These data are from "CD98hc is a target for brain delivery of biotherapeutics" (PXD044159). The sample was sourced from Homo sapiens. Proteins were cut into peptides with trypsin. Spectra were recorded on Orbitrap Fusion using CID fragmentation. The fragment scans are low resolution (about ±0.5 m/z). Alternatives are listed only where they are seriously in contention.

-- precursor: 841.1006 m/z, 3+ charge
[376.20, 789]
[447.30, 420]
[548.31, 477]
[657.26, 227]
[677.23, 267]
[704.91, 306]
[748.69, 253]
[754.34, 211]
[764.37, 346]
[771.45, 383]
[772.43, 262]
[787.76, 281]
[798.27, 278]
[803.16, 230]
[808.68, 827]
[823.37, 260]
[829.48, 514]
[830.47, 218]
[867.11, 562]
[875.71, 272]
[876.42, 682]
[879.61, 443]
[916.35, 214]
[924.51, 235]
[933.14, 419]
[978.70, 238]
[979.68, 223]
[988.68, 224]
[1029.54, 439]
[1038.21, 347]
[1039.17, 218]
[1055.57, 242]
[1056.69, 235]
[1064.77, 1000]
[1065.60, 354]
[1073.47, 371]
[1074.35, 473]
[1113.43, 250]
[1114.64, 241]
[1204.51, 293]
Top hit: VDISLENPGTSPALEAYSETAK[+229.1629]
Estimated probability: 0.90
Mods: a TMT 6/10/11-plex tag on K22 | Formula: C107[13C]4H178N25[15N]O40 | Matched intensity: 46% | Cleavages seen: 9 of 21 | From protein: Integrin alpha-2 (ITGA2, P17301) | Neutral mass: 2520.280 Da
Explained peaks: 376.20 is y1; 876.42 is y15++; 548.31 is y3; 879.61 is b17++; 447.30 is y2; 933.14 is y16++; 771.45 is b7; 1073.47 is b21++; 1038.21 is b20++; 764.37 is y5; 704.91 is y11++; 677.23 is y4; 748.69 is y12++; 1113.43 is b11; 978.70 is b19-H2O++; 657.26 is b6; 988.68 is y17-H2O++; 754.34 is b7-NH3